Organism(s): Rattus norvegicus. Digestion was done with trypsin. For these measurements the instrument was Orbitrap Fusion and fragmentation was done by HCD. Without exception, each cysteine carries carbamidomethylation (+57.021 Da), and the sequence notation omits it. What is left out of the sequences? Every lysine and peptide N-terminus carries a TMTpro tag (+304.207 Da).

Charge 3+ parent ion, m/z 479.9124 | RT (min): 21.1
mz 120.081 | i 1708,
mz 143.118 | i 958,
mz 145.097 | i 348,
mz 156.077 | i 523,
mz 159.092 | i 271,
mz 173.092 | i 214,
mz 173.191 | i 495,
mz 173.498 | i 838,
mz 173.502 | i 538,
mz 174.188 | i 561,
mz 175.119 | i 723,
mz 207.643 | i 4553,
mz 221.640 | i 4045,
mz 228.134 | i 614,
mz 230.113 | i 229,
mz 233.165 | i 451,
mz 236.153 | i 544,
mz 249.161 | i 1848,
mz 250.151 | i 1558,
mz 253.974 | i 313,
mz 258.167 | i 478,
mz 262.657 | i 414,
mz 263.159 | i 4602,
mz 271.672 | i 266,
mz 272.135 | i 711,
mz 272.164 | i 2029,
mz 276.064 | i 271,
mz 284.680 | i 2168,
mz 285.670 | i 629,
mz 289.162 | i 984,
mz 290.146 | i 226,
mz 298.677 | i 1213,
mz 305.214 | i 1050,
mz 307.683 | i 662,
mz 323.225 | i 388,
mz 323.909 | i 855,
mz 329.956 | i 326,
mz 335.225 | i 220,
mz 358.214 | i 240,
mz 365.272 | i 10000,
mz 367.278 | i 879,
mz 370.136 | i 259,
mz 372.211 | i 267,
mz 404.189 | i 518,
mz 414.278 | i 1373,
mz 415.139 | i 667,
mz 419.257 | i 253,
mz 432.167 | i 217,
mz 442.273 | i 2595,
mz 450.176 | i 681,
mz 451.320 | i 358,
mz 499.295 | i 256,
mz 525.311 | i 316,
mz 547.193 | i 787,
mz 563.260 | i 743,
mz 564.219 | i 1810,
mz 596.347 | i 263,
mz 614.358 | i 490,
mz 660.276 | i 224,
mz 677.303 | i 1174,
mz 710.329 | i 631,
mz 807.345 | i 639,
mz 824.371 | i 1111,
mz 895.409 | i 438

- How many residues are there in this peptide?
  9 residues long.

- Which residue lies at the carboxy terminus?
  Asparagine [N].

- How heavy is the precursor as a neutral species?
  The m/z less the proton mass (1.00728), all multiplied by 3, is 1436.715 Da.

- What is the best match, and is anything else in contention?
  HTAFICDRN
How sure: 99%

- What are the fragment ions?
  120.081 [imm F] | 145.097 [TA-CO internal] | 173.092 [TA internal] | 221.640 [b1²⁺] | 263.159 [b2-H2O²⁺] | 272.135 [y2-NH3] | 272.164 [b2²⁺] | 276.064 [CD internal] | 289.162 [y2] | 298.677 [b3-H2O²⁺] | 305.214 [intact tag] | 307.683 [b3²⁺] | 372.211 [b4-H2O²⁺] | 404.189 [y3] | 414.278 [a1] | 432.167 [CDR internal] | 442.273 [b1] | 525.311 [b2-H2O] | 547.193 [y4-NH3] | 564.219 [y4] | 596.347 [b3-H2O] | 614.358 [b3] | 660.276 [y5-NH3] | 677.303 [y5] | 807.345 [y6-NH3] | 824.371 [y6] | 895.409 [y7]